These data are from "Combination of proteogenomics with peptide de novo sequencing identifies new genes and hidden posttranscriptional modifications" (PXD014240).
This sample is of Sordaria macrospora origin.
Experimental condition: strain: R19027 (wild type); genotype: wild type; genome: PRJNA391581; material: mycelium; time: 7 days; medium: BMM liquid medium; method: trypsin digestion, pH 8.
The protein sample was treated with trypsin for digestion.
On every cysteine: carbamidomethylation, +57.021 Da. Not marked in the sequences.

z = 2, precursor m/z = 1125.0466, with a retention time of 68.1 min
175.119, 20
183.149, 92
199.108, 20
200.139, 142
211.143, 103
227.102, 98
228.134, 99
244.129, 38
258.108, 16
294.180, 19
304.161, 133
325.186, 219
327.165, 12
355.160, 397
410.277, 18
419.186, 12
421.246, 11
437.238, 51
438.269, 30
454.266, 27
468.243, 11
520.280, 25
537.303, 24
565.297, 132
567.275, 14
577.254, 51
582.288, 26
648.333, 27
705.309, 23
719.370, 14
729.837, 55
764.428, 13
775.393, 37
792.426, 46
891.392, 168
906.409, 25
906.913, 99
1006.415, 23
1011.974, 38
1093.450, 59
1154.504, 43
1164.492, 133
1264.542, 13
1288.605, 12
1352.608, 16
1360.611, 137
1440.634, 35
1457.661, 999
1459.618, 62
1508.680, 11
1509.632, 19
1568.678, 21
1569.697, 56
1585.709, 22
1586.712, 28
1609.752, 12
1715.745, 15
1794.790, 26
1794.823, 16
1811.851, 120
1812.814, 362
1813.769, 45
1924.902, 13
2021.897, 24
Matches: {"NLPLPEQPPVASDWQSADER": "confident"}
Calculated mass: 2248.0760 Da
Marked peaks: {"y1": 175.119, "y2": 304.161, "y3": 419.186, "y5": 577.254, "y6": 705.309, "y7": 891.392, "y8": 1006.415, "y9": 1093.450, "y10": 1164.492, "y12": 1360.611, "y13": 1457.661, "y14": 1585.709, "y16++": 906.409, "y17": 1924.902, "b2": 228.134, "b3": 325.186, "b4": 438.269, "b7": 792.426, "y13-NH3": 1440.634, "y14-NH3": 1568.678, "y16-NH3": 1794.790, "b4-NH3": 421.246, "b7-NH3": 775.393, "a2": 200.139, "a4": 410.277, "a7": 764.428, "internal-LP-CO": 183.149, "internal-PE-CO": 199.108, "internal-LP": 211.143, "internal-PE": 227.102, "internal-PPV": 294.180, "internal-PEQ": 355.160, "internal-PLPE": 437.238, "internal-LPEQ": 468.243, "internal-PLPEQ": 565.297, "internal-PPVASD": 567.275, "internal-PEQPPV": 648.333, "y14 isotope": 1586.712}
Probably co-isolated: ADAVVNATGVGM[+15.9949]GDDELVFPTR (2+, m/z 1125.54): b3 258.108, y12 1352.608, y15 1609.752, y17 1794.823